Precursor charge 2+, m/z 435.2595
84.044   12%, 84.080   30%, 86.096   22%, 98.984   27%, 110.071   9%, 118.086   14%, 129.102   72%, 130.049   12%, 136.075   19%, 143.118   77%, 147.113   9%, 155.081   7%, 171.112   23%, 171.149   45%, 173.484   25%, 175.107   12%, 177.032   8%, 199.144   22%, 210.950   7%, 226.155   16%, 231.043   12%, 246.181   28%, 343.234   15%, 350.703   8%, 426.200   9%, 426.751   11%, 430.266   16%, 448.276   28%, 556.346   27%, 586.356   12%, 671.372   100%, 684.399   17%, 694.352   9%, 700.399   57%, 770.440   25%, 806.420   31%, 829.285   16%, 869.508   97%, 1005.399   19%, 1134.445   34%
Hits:
- VVDGPGVKV (confidence 0.99)
PTMs: none
Formula: C39H68N10O12
Theoretical neutral mass: 868.5018 Da
Precursor error: +3.0 ppm
Explained intensity: 37%
Bonds covered: 5 of 8
Neutral mass: 868.504 Da
Residues whose order the peaks leave open: G4-V7
Peak annotations: y7 671.372; p 869.508; a2 171.149; immonium K-NH3 84.080; y2 246.181; y6 556.346; y8 770.440; b2 199.144; y1 118.086

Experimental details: The sample material stems from Homo sapiens. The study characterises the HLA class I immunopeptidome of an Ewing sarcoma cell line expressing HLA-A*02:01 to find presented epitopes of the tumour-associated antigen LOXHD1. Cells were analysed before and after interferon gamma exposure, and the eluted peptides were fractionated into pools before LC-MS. The sample: run type: fraction series; strain: SK-N-MC expressing HLA-A*02:01; material: cells; health: Ewing sarcoma; treatment: untreated; extract: HLA class I peptides (bb7.2 immunoprecipitation); fraction: 3. Protease digestion: not performed. Instrument: Orbitrap Fusion.